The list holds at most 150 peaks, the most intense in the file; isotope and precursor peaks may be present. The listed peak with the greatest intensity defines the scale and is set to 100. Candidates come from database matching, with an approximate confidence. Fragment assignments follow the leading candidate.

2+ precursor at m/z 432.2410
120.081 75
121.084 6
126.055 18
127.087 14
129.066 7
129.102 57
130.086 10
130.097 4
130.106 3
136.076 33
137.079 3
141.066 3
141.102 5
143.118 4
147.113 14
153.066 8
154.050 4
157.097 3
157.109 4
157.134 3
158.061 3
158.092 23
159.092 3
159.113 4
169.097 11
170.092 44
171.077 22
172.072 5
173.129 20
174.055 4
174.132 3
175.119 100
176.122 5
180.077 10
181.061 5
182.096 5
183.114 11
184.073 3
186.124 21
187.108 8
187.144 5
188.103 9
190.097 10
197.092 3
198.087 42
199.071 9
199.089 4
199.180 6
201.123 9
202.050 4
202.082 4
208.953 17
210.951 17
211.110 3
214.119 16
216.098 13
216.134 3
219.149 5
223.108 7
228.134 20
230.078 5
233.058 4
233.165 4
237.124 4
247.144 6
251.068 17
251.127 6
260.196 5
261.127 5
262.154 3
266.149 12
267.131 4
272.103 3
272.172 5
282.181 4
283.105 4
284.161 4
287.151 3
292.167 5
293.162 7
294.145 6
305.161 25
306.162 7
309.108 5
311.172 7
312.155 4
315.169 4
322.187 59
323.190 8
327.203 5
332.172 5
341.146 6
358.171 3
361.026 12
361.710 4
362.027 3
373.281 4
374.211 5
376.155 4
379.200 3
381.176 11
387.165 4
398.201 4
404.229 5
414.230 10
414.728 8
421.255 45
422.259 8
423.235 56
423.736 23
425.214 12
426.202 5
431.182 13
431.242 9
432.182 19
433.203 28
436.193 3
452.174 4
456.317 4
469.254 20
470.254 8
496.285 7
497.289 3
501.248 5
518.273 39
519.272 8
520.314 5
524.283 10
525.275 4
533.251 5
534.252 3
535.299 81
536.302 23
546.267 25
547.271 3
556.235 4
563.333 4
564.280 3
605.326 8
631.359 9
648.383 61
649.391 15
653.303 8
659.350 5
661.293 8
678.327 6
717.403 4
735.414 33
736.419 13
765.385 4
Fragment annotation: 175.119: y1 +R, 322.187: y2 +F, 421.255: y3 +V, 535.299: y4 +N, 648.383: y5 +L, 735.414: y6 +S, 216.098: b2 +QS, 157.109: y1-H2O, 158.092: y1-NH3, 305.161: y2-NH3, 404.229: y3-NH3, 518.273: y4-NH3, 631.359: y5-NH3, 717.403: y6-H2O, 198.087: b2-H2O, 199.071: b2-NH3, 311.172: b3-H2O, 312.155: b3-NH3, 425.214: b4-H2O, 426.202: b4-NH3, 524.283: b5-H2O, 188.103: a2, 423.235: precursor-H2O²⁺, 173.129: int(SL-CO), 183.114: int(SL-H2O), 186.124: int(NV-CO), 201.123: int(SL), 214.119: int(NV), 219.149: int(VF-CO), 228.134: int(LN), 247.144: int(VF), 315.169: int(SLN), 327.203: int(LNV), 120.081: immonium F, 121.084: immonium F iso1, 174.132: int(SL-CO) iso1, 176.122: y1 iso1, 199.089: b2-H2O iso1, 306.162: y2-NH3 iso1, 323.190: y2 iso1, 422.259: y3 iso1, 423.736: precursor-H2O²⁺ iso1, 519.272: y4-NH3 iso1, 536.302: y4 iso1, 649.391: y5 iso1, 736.419: y6 iso1
Interpretation: QSLNVFR
Posterior probability: 99%
Molecular formula: C38H62N12O11; Share of listed intensity explained: 54%; Cleavages seen: 6 of 6; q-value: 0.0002; Protein's organism: Salpingoeca rosetta; Order not shown by the fragments: none

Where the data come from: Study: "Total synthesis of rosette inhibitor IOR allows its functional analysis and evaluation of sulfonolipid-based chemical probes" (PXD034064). Proteins were digested with trypsin.